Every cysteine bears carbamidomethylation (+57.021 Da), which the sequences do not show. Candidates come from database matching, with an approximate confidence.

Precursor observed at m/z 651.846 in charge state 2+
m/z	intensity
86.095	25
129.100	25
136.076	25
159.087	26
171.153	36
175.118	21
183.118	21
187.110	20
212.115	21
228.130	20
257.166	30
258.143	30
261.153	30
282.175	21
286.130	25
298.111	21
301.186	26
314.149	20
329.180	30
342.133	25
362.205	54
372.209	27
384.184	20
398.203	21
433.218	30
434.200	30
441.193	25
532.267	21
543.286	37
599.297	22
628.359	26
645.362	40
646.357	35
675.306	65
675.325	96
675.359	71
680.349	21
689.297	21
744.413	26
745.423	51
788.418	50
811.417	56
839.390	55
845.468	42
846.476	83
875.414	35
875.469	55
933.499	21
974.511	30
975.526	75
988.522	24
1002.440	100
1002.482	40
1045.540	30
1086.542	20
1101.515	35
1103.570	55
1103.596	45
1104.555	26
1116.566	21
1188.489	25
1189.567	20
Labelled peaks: 362.205 = y3; 675.325 = y6; 788.418 = y7; 988.522 = y9; 1045.540 = y10; 1116.566 = y11; 187.110 = b2; 258.143 = b3; 628.359 = b7; 129.100 = y1-H2O; 86.095 = imm(L/I)
Candidate: VSAGLSIPTDSQK
Certainty: 98%
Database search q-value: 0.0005 | Neutral mass: 1301.677 Da

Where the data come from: Sample species: Homo sapiens. Digestion was done with trypsin. The mass spectrometer used for acquisition was TripleTOF 5600.